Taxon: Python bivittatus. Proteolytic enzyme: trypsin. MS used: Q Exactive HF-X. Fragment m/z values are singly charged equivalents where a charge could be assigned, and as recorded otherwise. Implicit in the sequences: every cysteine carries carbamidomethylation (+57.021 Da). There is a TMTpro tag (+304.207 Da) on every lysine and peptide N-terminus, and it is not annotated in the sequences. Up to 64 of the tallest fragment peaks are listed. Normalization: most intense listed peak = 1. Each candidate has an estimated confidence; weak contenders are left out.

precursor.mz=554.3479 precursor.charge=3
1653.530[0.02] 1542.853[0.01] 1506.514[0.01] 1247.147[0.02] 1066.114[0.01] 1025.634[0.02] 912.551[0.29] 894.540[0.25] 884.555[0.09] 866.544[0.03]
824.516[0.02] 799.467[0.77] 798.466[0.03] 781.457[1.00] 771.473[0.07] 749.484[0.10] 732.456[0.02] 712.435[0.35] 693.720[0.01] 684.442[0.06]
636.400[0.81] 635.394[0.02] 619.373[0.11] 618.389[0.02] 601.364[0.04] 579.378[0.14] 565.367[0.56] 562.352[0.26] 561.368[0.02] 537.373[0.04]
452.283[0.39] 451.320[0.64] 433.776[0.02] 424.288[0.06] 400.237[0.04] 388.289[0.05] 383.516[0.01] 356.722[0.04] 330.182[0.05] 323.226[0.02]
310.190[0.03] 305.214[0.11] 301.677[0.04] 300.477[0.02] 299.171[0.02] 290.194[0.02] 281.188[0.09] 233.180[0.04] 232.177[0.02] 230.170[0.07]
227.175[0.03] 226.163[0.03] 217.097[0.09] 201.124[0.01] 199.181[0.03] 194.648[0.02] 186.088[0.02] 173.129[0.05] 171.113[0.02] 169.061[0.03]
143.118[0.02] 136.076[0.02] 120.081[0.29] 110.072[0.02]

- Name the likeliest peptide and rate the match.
  FLFSLLGQK (almost certain)

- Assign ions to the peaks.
  immonium F at 120.081, int. LG-CO at 143.118, int. LG at 171.113, int. SL-CO at 173.129, int. GQ at 186.088, int. LL-CO at 199.181, int. SL at 201.124, y1++ at 226.163, int. LL at 227.175, y2++ at 290.194, int. LGQ at 299.171, intact tag at 305.214, y3-NH3++ at 310.190, a1 at 424.288, y1 at 451.320, b1 at 452.283, a2 at 537.373, y2-H2O at 561.368, y2-NH3 at 562.352, b2 at 565.367, y2 at 579.378, y3-H2O at 618.389, y3-NH3 at 619.373, y3 at 636.400, a3 at 684.442, b3 at 712.435, y4-NH3 at 732.456, y4 at 749.484, a4 at 771.473, b4-H2O at 781.457, b4 at 799.467, a5 at 884.555, b5-H2O at 894.540, b5 at 912.551, b6 at 1025.634

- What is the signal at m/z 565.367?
  m/z 565.367 is labelled b2, which refers to the first 2 residues (FL), charge 1+.